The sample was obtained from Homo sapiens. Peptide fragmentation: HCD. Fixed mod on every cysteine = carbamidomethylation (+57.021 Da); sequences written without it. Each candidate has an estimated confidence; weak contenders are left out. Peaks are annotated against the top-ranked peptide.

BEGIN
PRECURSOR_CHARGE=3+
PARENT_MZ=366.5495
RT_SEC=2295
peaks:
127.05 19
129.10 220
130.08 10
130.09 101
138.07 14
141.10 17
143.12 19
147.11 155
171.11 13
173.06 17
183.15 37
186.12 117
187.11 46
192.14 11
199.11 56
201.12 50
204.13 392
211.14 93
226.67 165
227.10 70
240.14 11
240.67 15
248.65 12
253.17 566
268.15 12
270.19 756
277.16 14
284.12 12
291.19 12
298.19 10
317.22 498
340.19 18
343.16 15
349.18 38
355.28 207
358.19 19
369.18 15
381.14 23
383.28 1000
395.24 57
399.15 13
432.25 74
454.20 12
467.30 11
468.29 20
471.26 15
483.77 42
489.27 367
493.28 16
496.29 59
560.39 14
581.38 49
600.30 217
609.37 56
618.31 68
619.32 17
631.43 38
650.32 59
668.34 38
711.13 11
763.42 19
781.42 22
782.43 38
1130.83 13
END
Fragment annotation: 147.11: y1 +K, 204.13: y2 +G, 317.22: y3 +L, 432.25: y4 +D, 489.27: y5 +G, 618.31: y6 +E, 358.19: y7^2+ +P, 270.19: b2 +LR, 383.28: b3 +L, 192.14: b3^2+, 240.67: b4^2+ +P, 609.37: b5 +E, 781.42: b7 +GD, 129.10: y1-18, 130.09: y1-17, 186.12: y2-18, 187.11: y2-17, 471.26: y5-18, 600.30: y6-18, 349.18: y7-18^2+, 483.77: y9-18^2+, 253.17: b2-17, 355.28: a3, 581.38: a5, 143.12: internal LG-28, 171.11: internal LG, 173.06: internal GD, 183.15: internal LP-28, 199.11: internal PE-28, 211.14: internal LP, 227.10: internal PE, 284.12: internal PEG, 340.19: internal LPE, 343.16: internal GDLG, 399.15: internal PEGD, 496.29: internal RLPE
Call: LRLPEGDLGK [99%]
Formula: C48H84N14O15 | Calculated mass: 1096.6241 Da | Bonds covered: 8 of 9 | Stretches of unproven order: L1-R2